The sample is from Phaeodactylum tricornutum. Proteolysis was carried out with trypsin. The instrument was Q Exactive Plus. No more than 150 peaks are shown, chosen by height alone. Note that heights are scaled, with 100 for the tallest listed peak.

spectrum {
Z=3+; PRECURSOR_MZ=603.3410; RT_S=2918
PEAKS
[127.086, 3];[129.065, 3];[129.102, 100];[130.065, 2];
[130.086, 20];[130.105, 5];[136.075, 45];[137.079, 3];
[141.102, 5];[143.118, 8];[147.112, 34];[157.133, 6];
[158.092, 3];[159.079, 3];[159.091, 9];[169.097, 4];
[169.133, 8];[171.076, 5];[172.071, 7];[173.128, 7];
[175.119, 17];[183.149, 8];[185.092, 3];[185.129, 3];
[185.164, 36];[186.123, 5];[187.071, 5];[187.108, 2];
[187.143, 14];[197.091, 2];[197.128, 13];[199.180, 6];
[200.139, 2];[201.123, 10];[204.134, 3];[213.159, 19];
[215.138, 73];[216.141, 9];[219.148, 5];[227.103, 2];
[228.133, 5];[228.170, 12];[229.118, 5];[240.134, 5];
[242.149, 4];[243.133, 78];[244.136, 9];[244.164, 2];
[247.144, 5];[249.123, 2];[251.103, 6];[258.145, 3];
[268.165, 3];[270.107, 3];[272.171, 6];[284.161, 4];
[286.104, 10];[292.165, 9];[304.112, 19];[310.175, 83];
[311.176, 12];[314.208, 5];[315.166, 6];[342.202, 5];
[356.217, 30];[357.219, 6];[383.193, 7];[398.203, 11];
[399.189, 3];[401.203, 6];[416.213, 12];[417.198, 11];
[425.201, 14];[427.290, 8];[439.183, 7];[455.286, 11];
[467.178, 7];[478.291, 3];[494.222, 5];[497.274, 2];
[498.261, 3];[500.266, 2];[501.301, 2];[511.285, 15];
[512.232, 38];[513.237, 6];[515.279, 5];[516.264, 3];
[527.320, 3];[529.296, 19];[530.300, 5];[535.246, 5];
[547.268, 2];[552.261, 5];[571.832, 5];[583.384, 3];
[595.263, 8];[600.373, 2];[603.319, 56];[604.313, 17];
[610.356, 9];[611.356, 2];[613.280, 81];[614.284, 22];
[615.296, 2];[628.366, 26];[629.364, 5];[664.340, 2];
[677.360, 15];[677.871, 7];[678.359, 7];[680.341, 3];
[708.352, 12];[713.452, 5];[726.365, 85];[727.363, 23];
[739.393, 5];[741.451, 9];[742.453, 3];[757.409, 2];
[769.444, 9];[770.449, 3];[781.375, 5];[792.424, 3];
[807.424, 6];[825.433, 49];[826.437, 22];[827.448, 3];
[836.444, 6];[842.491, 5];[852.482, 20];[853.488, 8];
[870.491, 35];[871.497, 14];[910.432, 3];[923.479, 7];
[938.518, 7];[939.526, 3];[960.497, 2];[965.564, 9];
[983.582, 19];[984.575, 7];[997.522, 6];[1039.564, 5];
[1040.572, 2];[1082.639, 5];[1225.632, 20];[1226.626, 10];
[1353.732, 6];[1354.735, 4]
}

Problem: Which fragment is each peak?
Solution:
y1 +K	147.112
y2 +Y	310.175
y3 +D	425.201
y4 +S	512.232
y5 +T	613.280
y6 +L	726.365
y7 +V	825.433
y8 +I	938.518
y9 +T	1039.564
y11 +GE	1225.632
y12 +K	1353.732
y12²⁺	677.360
b2 +IE	243.133
b3 +L	356.217
b4 +V	455.286
b5 +K	583.384
b7 +GE	769.444
b8 +T	870.491
b9 +I	983.582
b10 +V	1082.639
y1-H2O	129.102
y1-NH3	130.086
y2-H2O	292.165
y4-H2O	494.222
y6-H2O	708.352
y7-H2O	807.424
y9-H2O²⁺	511.285
b8-H2O	852.482
b9-H2O	965.564
a2	215.138
a4	427.290
a7	741.451
a8	842.491
internal LV-CO	185.164
internal KG	186.123
internal GE	187.071
internal LV	213.159
internal VK	228.170
internal TSD-H2O	286.104
internal TSD	304.112
internal TIV	314.208
internal KGE	315.166
internal ELV	342.202
internal GETI	401.203
internal KGET	416.213
internal LTSD	417.198
internal TSDY	467.178
Y immonium	136.075
y1-H2O 13C	130.105
Y immonium 13C	137.079
a2 13C	216.141
b2 13C	244.136
y2 13C	311.176
b3 13C	357.219
y4 13C	513.237
y5 13C	614.284
y6 13C	727.363
a7 13C	742.453
b7 13C	770.449
y7 13C	826.437
b8-H2O 13C	853.488
b8 13C	871.497
y8 13C	939.526
y9 13C	1040.572
y11 13C	1226.626
y12 13C	1354.735

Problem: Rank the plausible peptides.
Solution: IELVKGETIVLTSDYK
Match probability: 99%
Alternatives: nothing close

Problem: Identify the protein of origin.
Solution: Pyruvate kinase (PK3, Q2TSW8), residues 113 to 128.

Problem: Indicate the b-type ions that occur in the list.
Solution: b2, b3, b4, b5, b7, b8, b9 and b10.